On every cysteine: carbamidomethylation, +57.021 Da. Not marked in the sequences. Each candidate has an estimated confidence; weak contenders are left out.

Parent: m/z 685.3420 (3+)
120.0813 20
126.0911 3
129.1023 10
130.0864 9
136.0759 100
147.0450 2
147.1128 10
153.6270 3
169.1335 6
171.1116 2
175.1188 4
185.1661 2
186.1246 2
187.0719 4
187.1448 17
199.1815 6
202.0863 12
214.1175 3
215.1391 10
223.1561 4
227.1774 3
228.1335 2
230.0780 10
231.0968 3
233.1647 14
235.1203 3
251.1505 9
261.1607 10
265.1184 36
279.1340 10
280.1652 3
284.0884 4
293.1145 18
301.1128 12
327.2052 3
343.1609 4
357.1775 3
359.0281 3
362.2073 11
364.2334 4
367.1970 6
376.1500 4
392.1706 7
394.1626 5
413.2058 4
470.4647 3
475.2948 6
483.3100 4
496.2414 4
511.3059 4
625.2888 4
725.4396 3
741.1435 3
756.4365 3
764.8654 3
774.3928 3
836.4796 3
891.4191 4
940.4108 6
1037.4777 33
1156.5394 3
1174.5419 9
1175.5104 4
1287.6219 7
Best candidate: YETIFILHPSLDEEGYK
How sure: 99%
Modified residues: none | Mass error: -0.1 ppm | Backbone bonds with an ion: 10 of 16 | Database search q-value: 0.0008 | Precursor neutral mass: 2053.004 Da | Order not fixed by the main ion series: Y1-E2, F5-I6, P9-D12, G15-Y16
Identified fragments: 120.0813 [F immonium], 129.1023 [y1-18], 130.0864 [y1-17], 136.0759 [Y immonium], 147.1128 [y1], 187.0719 [int(EG)], 187.1448 [int(TI-28)], 199.1815 [int(IL-28)], 215.1391 [int(TI)], 223.1561 [int(LH-28)], 227.1774 [int(IL)], 231.0968 [int(ET)], 233.1647 [int(IF-28)], 235.1203 [int(HP)], 251.1505 [int(LH)], 261.1607 [int(IF)], 265.1184 [a2], 293.1145 [b2], 362.2073 [int(TIF)], 364.2334 [int(ILH)], 367.1970 [y3], 376.1500 [b3-18], 394.1626 [b3], 413.2058 [int(PSLD)], 475.2948 [int(TIFI)], 496.2414 [y4], 511.3059 [int(FILH)], 625.2888 [y5], 774.3928 [y13(2+)], 1037.4777 [y9], 1156.5394 [y10-18], 1174.5419 [y10], 1287.6219 [y11]

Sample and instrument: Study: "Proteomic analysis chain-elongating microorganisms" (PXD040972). Recorded for this sample: organism: Clostridium kluyveri-dominated enrichment culture; material: cell pellet; medium: mineral medium. Proteins were cut into peptides with trypsin. Spectra were recorded on Q Exactive using HCD fragmentation.